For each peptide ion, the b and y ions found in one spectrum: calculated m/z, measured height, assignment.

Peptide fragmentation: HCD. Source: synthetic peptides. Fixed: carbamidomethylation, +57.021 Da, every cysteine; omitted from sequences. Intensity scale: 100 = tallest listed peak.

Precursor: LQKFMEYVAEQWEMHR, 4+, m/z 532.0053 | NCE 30
175.119(25%) = y1
242.150(19%) = b2
312.178(20%) = y2
379.674(5%) = y5(2+)
389.202(4%) = b6(2+)
443.218(46%) = y3
443.703(5%) = y6(2+)
470.733(10%) = b7(2+)
508.224(11%) = y7(2+)
517.313(5%) = b4
520.268(4%) = b8(2+)
543.743(100%) = y8(2+)
572.261(57%) = y4
593.277(46%) = y9(2+)
620.308(3%) = b10(2+)
628.624(16%) = y14(3+)
674.809(24%) = y10(2+)
739.330(10%) = y11(2+)
758.340(66%) = y5
777.396(19%) = b6
804.850(9%) = y12(2+)
878.385(13%) = y13(2+)
886.399(21%) = y6
940.460(15%) = b7
1015.441(19%) = y7
1086.479(22%) = y8

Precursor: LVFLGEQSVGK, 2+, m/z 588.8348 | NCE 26
147.113(1%) = y1
204.134(11%) = y2
213.160(72%) = b2
303.203(3%) = y3
352.682(1%) = y7(2+)
360.228(49%) = b3
390.235(6%) = y4
409.224(3%) = y8(2+)
473.312(8%) = b4
482.759(55%) = y9(2+)
518.293(6%) = y5
530.334(2%) = b5
532.293(4%) = y10(2+)
647.336(8%) = y6
659.376(1%) = b6
704.357(100%) = y7
787.435(1%) = b7
817.441(37%) = y8
874.467(1%) = b8
964.510(95%) = y9
973.535(1%) = b9
1030.557(1%) = b10
1063.578(4%) = y10

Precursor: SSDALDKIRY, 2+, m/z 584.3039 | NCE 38
175.071(24%) = b2
182.081(1%) = y1
290.098(67%) = b3
338.182(17%) = y2
347.698(5%) = y5(2+)
361.135(24%) = b4
404.240(9%) = y6(2+)
439.758(15%) = y7(2+)
451.266(23%) = y3
474.219(2%) = b5
493.767(3%) = b9(2+)
497.272(10%) = y8(2+)
540.788(7%) = y9(2+)
579.361(76%) = y4
589.246(1%) = b6
694.388(100%) = y5
807.472(58%) = y6
878.509(39%) = y7
993.536(35%) = y8
1080.568(4%) = y9

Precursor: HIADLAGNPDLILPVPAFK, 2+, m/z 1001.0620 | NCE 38
147.113(7%) = y1
251.150(37%) = b2
294.181(33%) = y2
322.187(7%) = b3
365.218(14%) = y3
437.214(25%) = b4
462.271(100%) = y4
502.743(2%) = b10(2+)
550.298(12%) = b5
559.285(1%) = b11(2+)
561.340(4%) = y5
621.336(12%) = b6
658.392(29%) = y6
678.357(8%) = b7
771.476(11%) = y7
792.400(24%) = b8
884.560(1%) = y8
889.453(1%) = b9
997.644(3%) = y9
1004.480(17%) = b10
1117.564(16%) = b11
1209.724(5%) = y11
1230.648(10%) = b12
1343.732(6%) = b13
1380.789(1%) = y13